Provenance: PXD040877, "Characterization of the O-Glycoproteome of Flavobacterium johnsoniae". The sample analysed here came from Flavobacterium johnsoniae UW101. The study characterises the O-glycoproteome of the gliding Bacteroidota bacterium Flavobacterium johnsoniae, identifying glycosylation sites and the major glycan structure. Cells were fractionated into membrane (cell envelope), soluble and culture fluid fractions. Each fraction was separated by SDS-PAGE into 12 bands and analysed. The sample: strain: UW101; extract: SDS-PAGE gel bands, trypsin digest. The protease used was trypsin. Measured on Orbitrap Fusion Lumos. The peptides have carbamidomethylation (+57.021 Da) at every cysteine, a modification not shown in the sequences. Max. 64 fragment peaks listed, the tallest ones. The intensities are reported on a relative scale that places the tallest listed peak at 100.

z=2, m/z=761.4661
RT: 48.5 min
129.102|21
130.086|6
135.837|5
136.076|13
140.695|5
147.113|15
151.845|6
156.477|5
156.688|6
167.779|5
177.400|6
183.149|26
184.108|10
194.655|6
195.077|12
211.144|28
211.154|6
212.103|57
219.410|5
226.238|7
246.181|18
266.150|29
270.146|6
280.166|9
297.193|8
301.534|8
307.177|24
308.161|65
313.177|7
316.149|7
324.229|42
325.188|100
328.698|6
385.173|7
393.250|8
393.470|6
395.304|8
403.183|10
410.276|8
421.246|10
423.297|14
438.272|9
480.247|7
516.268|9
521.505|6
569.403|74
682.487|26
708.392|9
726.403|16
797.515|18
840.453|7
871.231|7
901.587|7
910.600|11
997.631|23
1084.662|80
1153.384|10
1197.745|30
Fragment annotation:
- 129.102: y1-H2O
- 130.086: y1-NH3
- 147.113: y1
- 183.149: PL-CO internal
- 184.108: a2
- 195.077: b2-NH3
- 211.144: PL internal
- 212.103: b2
- 246.181: y2
- 297.193: a3
- 307.177: b3-H2O
- 308.161: b3-NH3
- 316.149: SID internal
- 324.229: PLL internal
- 325.188: b3
- 403.183: SSID internal
- 410.276: a4
- 421.246: b4-NH3
- 423.297: PLLV internal
- 438.272: b4
- 569.403: y5
- 682.487: y6
- 708.392: b7-NH3
- 797.515: y7
- 840.453: b8
- 910.600: y8
- 997.631: y9
- 1084.662: y10
- 1197.745: y11
Best hit: NPLLSSIDLPLLVK 99%
Error: -0.1 ppm; Explained intensity: 77%; Source protein: Uncharacterized protein (Fjoh_3420, A5FEC9); Residues: 262-275; Organism: Flavobacterium johnsoniae; Measured neutral mass: 1520.918 Da; Residues the ladder does not order: N1-P2, P10-L12